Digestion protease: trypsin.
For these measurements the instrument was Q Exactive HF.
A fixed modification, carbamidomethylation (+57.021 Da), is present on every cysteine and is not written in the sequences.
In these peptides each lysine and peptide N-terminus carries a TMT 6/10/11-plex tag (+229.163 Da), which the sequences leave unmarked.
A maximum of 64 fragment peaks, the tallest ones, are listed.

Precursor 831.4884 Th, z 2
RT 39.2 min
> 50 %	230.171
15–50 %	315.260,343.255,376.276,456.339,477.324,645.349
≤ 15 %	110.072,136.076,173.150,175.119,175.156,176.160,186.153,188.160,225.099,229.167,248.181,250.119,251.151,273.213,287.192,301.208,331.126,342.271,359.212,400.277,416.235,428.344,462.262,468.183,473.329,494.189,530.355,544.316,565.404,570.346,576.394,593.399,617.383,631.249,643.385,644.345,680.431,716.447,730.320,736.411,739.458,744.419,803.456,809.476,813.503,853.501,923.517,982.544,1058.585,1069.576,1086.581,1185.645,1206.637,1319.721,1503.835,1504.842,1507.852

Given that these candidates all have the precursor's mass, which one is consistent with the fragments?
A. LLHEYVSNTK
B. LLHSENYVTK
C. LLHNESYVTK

Option B: LLHSENYVTK. Compare the matched b and y ions: 9 for A, 18 for B and 14 for C.

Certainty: secure, 99%
Interpreted peaks:
| m/z | ion |
|---|---|
| 110.072 | imm. H |
| 136.076 | imm. Y |
| 225.099 | HS internal |
| 230.171 | tag ion |
| 251.151 | LH internal |
| 315.260 | a1 |
| 331.126 | SEN internal |
| 343.255 | b1 |
| 376.276 | y1 |
| 428.344 | a2 |
| 456.339 | b2 |
| 462.262 | b6++ |
| 468.183 | HSEN internal |
| 477.324 | y2 |
| 494.189 | SENY internal |
| 565.404 | a3 |
| 576.394 | y3 |
| 593.399 | b3 |
| 680.431 | b4 |
| 739.458 | y4 |
| 809.476 | b5 |
| 853.501 | y5 |
| 923.517 | b6 |
| 982.544 | y6 |
| 1058.585 | a7 |
| 1069.576 | y7 |
| 1086.581 | b7 |
| 1185.645 | b8 |
| 1206.637 | y8 |
| 1319.721 | y9 |